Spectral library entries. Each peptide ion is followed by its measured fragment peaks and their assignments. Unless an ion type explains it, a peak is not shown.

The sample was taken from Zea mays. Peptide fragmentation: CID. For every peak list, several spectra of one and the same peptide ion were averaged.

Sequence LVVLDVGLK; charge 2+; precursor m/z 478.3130
moz = 213.154; y = 14; ion = b(2)
moz = 260.186; y = 12; ion = y(2)
moz = 270.174; y = 29; ion = int. VGL
moz = 272.119; y = 27; ion = int. DVG
moz = 312.226; y = 25; ion = b(3)
moz = 317.210; y = 59; ion = y(3)
moz = 399.259; y = 18; ion = y(4)-NH3
moz = 416.277; y = 212; ion = y(4)
moz = 417.274; y = 22; ion = y(4) iso1
moz = 514.269; y = 11; ion = y(5)-NH3
moz = 531.307; y = 225; ion = y(5)
moz = 540.318; y = 12; ion = b(5)
moz = 644.388; y = 364; ion = y(6)
moz = 725.435; y = 22; ion = y(7)-H2O
moz = 743.452; y = 999; ion = y(7)
moz = 842.520; y = 200; ion = y(8)
Certainty: 0.99